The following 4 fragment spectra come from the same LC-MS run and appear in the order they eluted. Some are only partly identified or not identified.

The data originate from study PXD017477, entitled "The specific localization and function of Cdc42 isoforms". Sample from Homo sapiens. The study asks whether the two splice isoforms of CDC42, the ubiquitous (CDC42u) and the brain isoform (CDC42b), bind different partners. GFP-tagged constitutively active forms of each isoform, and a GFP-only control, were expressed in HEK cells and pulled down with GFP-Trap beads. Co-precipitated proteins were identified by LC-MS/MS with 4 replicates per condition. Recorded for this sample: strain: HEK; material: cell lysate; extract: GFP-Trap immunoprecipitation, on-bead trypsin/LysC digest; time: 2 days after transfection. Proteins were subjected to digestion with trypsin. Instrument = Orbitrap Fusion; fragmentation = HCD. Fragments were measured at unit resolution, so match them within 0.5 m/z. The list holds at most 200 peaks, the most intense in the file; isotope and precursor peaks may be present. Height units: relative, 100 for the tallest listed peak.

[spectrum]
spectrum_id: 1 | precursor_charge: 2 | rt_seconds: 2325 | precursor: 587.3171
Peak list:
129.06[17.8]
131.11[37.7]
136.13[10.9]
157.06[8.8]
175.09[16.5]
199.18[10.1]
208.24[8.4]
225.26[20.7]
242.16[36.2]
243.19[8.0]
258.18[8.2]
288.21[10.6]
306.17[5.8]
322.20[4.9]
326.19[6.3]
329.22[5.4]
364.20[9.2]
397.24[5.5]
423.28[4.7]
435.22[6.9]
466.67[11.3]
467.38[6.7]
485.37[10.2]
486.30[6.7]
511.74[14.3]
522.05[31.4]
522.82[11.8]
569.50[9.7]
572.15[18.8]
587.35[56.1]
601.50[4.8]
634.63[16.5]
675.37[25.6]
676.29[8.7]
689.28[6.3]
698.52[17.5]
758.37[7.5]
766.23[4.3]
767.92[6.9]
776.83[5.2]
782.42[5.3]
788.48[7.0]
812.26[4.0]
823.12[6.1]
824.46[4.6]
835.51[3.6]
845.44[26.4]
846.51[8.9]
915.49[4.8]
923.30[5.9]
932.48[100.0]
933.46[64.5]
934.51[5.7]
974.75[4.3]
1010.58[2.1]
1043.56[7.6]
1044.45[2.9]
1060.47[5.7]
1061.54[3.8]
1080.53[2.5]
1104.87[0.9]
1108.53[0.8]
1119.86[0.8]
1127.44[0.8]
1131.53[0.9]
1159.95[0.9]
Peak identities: y8 (932.48), y8 M+1 (933.46), b2 (242.16), y9-H2O++ (522.05), y7 (845.44), y5 (675.37), b2-NH3 (225.26), y4 (572.15), y1 (175.09), y8++ (466.67), y7 M+1 (846.51), y1-H2O (157.06), y5 M+1 (676.29), y9-NH3 (1043.56), y6 (788.48), y3 (435.22), y9 (1060.47), b3 (329.22), y2 (322.20), y8-NH3 (915.49), y7++ (423.28), a8 (824.46), y9 M+1 (1061.54), b8-NH3 (835.51), y9-NH3 M+1 (1044.45)
Peptide: LQSGICHLFR
Estimated confidence: 90%

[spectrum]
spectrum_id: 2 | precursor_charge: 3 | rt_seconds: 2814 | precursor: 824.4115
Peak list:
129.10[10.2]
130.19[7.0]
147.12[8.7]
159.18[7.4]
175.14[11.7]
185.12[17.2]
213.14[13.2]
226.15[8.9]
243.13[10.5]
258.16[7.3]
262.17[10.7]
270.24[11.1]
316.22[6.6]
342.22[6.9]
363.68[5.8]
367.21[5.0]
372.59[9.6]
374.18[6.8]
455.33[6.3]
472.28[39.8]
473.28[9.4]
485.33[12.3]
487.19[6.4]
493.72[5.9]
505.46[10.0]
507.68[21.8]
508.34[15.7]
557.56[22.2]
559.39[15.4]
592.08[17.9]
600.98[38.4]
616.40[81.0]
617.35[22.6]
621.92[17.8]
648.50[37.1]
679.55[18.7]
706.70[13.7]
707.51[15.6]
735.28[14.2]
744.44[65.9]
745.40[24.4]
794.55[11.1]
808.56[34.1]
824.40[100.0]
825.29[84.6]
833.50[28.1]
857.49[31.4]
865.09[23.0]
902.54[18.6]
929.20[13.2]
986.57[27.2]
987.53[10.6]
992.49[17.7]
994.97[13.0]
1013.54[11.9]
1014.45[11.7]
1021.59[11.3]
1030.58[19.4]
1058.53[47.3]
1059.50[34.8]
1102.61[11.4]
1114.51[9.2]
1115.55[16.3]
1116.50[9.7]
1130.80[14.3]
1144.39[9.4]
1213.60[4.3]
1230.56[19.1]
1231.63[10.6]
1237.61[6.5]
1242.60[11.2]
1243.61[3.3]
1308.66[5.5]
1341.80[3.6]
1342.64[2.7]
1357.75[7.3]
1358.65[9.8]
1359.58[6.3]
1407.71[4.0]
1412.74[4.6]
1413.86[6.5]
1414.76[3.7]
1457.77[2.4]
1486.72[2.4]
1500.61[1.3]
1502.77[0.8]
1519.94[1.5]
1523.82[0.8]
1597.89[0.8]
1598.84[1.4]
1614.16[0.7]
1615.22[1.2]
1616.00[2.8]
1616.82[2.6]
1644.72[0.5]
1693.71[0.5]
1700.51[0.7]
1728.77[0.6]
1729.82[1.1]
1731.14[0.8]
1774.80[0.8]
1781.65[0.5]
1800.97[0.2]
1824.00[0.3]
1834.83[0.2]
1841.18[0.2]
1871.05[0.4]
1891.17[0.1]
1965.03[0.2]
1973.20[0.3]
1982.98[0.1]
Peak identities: b10++ (600.98), b7 (857.49), y7-NH3 (833.50), y15++ (865.09), b12++ (679.55), y8 (1013.54), y1-H2O (129.10), y9 (1114.51), y1 (147.12), b12 (1357.75)
Peptide: EENLQENSQEVGTYMLLKFAK
Estimated confidence: 75%
Not ruled out: anything else 25%

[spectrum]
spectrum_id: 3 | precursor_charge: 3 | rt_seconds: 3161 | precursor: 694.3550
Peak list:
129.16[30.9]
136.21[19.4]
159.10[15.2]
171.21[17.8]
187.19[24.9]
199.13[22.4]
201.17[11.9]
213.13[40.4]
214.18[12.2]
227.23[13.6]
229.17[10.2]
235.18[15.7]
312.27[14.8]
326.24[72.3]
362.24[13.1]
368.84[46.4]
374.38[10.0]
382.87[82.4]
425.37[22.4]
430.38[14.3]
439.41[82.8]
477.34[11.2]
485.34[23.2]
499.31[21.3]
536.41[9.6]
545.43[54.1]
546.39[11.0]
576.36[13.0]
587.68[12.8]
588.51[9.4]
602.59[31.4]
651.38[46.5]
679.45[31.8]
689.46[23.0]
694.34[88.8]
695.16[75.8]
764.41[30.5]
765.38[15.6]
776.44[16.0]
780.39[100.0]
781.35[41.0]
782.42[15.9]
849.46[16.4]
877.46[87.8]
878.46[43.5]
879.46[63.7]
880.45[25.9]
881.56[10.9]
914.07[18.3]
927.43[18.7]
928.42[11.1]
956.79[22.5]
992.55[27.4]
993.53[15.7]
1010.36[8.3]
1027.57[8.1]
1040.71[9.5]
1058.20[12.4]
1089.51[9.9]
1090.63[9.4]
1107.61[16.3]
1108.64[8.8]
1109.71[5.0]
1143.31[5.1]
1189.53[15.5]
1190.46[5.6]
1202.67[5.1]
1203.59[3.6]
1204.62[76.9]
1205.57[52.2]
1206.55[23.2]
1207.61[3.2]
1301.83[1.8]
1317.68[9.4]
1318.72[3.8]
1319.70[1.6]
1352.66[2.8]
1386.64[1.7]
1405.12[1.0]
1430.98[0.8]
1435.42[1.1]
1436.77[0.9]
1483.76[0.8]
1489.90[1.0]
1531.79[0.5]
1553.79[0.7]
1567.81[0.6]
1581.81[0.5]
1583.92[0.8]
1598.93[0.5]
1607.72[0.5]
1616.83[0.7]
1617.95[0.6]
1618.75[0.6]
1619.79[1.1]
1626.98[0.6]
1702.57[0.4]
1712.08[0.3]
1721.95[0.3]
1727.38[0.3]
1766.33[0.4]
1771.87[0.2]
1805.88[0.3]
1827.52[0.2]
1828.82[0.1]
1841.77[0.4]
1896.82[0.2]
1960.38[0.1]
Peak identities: y7 (780.39), b7 (877.46), b7++ (439.41), b6++ (382.87), y11 (1204.62), b5++ (326.24), y8 (879.46), b9++ (545.43), y11 M+1 (1205.57), b11++ or b5 (651.38), b7 M+1 (878.46), y7 M+1 (781.35), y6 (679.45), b6 (764.41), y9 (992.55), y8 M+1 (880.45), a7 (849.46), y10 (1107.61), y9 M+1 (993.53), b6 M+1 (765.38), y5 (576.36), y4 (477.34), b9 or y10-H2O (1089.51), b9-H2O++ (536.41), y12 (1317.68), y10 M+1 (1108.64), b10 (1202.67), y12 M+1 (1318.72), b10 M+1 (1203.59), y14 (1567.81)
Peptide: ENRNHLLPDIVTCVQSSR
Estimated confidence: 90%

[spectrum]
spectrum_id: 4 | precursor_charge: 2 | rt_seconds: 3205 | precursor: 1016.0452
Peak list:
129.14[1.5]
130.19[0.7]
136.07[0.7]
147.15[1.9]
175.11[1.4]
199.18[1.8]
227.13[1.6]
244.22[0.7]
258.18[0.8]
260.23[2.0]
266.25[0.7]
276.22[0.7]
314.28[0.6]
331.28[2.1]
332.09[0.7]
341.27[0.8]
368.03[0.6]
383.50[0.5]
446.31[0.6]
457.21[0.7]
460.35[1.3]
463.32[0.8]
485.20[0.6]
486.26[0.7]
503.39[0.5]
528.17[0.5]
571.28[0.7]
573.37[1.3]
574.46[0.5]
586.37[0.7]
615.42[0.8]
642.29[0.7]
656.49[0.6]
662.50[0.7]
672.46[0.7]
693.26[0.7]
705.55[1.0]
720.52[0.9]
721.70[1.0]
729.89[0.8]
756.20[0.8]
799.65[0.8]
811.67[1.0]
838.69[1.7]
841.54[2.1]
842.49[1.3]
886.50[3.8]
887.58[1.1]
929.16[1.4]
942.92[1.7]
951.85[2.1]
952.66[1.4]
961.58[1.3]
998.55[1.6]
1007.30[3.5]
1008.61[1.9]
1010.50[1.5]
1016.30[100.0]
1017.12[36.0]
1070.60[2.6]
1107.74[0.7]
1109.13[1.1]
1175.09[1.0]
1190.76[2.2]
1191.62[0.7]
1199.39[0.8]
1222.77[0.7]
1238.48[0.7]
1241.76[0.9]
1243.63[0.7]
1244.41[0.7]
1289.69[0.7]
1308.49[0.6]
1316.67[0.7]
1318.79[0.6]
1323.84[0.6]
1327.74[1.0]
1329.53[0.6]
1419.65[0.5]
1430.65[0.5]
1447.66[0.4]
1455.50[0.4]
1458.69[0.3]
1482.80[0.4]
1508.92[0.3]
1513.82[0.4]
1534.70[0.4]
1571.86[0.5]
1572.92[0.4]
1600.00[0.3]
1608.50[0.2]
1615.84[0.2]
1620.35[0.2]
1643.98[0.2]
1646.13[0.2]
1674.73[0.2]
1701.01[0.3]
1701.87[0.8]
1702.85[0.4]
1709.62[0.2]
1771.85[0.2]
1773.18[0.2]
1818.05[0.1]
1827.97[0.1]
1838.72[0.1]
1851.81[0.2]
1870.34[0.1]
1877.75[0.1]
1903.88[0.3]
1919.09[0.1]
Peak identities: b15++ (886.50), prec-H2O++ (1007.30), b9 (1070.60), y10 (1190.76), y3 (331.28), b7 (841.54), y2 (260.23), y1 (147.15), a2 (199.18), y14++ (838.69), b2 (227.13), y1-H2O (129.14), b7 M+1 (842.49), y8 (961.58), y5 (573.37), y4 (460.35), b11 (1327.74), b12++ (729.89), b4 (457.21), y10 M+1 (1191.62), y3-NH3 (314.28), y5 M+1 (574.46), b13 (1571.86), b13 M+1 (1572.92), b12 (1458.69), b14 (1701.01), b15 (1771.85)
Peptide: ILETRLDNDKEMLEALK
Estimated confidence: 99%
Chemical formula: C87H151N23O30S